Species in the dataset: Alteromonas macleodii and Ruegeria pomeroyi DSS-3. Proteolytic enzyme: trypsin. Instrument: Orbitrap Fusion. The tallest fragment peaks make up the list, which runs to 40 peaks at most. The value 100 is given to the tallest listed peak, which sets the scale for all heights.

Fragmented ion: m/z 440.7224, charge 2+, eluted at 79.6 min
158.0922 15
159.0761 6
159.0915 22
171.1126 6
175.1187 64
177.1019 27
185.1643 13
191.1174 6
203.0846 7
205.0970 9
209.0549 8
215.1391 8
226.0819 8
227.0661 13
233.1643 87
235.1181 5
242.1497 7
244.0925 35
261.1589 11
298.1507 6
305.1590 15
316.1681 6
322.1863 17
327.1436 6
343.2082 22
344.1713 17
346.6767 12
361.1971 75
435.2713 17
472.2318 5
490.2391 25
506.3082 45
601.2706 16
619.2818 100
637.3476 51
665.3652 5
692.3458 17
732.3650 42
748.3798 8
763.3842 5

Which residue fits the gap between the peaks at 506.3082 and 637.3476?
The difference is 131.0394, which corresponds to methionine (M), residue mass 131.0405.

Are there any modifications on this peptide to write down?
No reportable modification.

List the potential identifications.
DQMALFR, probability 99%

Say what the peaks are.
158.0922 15 y1-NH3
159.0761 6 ?
159.0915 22 ?
171.1126 6 ?
175.1187 64 y1
177.1019 27 ?
185.1643 13 ?
191.1174 6 ?
203.0846 7 ?
205.0970 9 ?
209.0549 8 ?
215.1391 8 ?
226.0819 8 b2-H2O
227.0661 13 b2-NH3
233.1643 87 ?
235.1181 5 ?
242.1497 7 ?
244.0925 35 b2
261.1589 11 ?
298.1507 6 ?
305.1590 15 y2-NH3
316.1681 6 internal-MAL
322.1863 17 y2
327.1436 6 ?
343.2082 22 ?
344.1713 17 ?
346.6767 12 ?
361.1971 75 ?
435.2713 17 y3
472.2318 5 ?
490.2391 25 ?
506.3082 45 y4
601.2706 16 ?
619.2818 100 ?
637.3476 51 y5
665.3652 5 ?
692.3458 17 ?
732.3650 42 ?
748.3798 8 y6-NH3
763.3842 5 ?

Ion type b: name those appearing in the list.
b2.

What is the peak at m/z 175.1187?
That peak, m/z 175.1187, is y1: the last residue (R), charge 1+.

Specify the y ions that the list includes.
y1, y2, y3, y4 and y5.

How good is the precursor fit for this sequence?
Theoretical m/z 440.7209; mass error +3.4 ppm.